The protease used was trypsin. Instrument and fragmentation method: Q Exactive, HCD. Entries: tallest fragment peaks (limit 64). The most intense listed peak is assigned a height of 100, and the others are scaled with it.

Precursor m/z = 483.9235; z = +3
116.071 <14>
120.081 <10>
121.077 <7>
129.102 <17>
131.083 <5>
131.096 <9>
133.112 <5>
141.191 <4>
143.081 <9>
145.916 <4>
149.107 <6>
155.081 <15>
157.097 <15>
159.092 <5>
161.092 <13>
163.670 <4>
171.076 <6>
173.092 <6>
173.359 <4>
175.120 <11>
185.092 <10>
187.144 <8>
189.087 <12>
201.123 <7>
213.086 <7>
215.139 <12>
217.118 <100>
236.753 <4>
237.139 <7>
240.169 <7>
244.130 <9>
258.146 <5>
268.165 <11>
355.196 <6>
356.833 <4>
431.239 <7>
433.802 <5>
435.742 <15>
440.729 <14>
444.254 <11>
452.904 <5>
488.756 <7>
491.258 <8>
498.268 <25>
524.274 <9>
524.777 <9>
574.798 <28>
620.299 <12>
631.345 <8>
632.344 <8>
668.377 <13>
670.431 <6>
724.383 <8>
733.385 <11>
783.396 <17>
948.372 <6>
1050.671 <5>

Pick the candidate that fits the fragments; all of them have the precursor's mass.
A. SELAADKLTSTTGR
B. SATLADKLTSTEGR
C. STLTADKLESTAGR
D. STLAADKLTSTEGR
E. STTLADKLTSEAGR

Option C. Per candidate, the matched b and y ions number 1 for A, 2 for B, 10 for C, 5 for D and 8 for E.

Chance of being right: 99%
Fragment assignments:
574.798	y11^2+
161.092	a2
620.299	y6
189.087	b2
733.385	y7
175.120	y1
524.777	y10^2+ isotope
524.274	y10^2+
491.258	y5
631.345	y12^2+
431.239	y8^2+
488.756	y9^2+
171.076	b2-H2O